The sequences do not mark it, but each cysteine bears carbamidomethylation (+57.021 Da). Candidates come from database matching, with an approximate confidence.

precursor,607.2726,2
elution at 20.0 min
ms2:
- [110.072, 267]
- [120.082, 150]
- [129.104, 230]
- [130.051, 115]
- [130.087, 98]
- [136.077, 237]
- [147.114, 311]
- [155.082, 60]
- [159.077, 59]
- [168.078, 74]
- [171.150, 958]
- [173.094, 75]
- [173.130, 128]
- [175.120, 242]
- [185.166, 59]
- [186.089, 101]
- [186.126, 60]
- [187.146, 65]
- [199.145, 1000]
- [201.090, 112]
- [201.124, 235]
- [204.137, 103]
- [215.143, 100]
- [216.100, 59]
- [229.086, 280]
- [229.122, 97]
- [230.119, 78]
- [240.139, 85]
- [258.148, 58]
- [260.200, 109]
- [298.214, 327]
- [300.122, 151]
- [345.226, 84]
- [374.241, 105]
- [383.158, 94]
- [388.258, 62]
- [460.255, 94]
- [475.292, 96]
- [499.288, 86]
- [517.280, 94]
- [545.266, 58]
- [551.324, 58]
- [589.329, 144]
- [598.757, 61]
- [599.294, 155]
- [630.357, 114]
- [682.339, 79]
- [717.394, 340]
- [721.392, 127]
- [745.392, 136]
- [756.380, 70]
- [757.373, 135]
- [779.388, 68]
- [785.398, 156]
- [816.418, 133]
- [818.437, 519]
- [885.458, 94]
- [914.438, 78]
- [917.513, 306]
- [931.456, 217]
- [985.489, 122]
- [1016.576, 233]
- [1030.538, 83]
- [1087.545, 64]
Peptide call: [Formyl]-AEAESM[Oxidation]YQIK
Confidence: very likely
Calculated monoisotopic mass: 1212.5333 Da
Mass error: -2.1 ppm
Matched intensity: 21%
Bonds covered: 7 of 9
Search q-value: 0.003
Protein: Keratin, type II cytoskeletal 8 (KRT8, P05787)
Protein's organism: Homo sapiens
Neutral mass: 1212.531 Da
Order taken from the database: A1-E2, S5-M6
Annotated peaks: 129.104 y1-H2O+, 130.087 y1-NH3+, 136.077 immonium Y, 147.114 y1+, 201.090 a2+, 229.086 b2+, 260.200 y2+, 300.122 b3+, 388.258 y3+, 551.324 y4+, 598.757 precursor-NH3++, 721.392 y6-CH4SO+, 785.398 y6+, 914.438 y7+, 985.489 y8+

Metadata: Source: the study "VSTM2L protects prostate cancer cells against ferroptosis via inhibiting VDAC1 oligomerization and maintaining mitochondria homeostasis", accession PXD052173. Species sampled: Homo sapiens. Conditions of this sample: strain: LNCaP; material: cells; health: prostate cancer; genotype: overexpression of 3xFlag-VSTM2L; treatment: anti-Flag pull-down of VSTM2L; extract: anti-Flag immunoprecipitate, gel bands. The digesting enzyme was trypsin. The mass spectrometer used was Q Exactive HF, with HCD as the fragmentation method.